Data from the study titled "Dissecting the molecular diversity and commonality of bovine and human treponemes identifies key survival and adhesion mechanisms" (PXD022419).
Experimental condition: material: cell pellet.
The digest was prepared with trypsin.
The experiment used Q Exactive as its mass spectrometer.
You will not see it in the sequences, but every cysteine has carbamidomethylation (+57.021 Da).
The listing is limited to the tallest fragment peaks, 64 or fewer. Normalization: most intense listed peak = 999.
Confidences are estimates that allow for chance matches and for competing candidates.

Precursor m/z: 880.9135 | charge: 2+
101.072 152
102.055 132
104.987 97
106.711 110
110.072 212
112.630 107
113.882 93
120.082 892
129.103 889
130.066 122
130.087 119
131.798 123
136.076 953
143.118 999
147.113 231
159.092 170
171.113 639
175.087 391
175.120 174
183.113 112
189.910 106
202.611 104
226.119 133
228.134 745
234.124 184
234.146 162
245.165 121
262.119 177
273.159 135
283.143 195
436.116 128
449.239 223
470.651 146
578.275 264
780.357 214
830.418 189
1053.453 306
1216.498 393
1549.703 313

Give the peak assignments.
147.11 = y1 +K, 234.15 = y2 +S, 449.24 = y4 +NT, 578.28 = y5 +E, 780.36 = y6 +W(+15.99), 1053.45 = y9 +GDT, 1216.50 = y10 +Y, 171.11 = b2 +GI, 129.10 = y1-H2O, 130.09 = y1-NH3, 143.12 = a2, 228.13 = int(LN), 234.12 = int(NF-CO), 262.12 = int(NF), 102.06 = imm. E, 120.08 = imm. F, 136.08 = imm. Y, 159.09 = imm. W

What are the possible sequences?
GILNFYGDTW(+15.99)ENTSK (confidence 90%)

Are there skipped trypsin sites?
The peptide contains none.

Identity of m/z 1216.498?
m/z 1216.498 represents y10, namely the last 10 residues (YGDTWENTSK), charge 1+.

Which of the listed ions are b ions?
b2.

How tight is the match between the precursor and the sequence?
Calculated m/z 880.9099 implies an error of +4.0 ppm.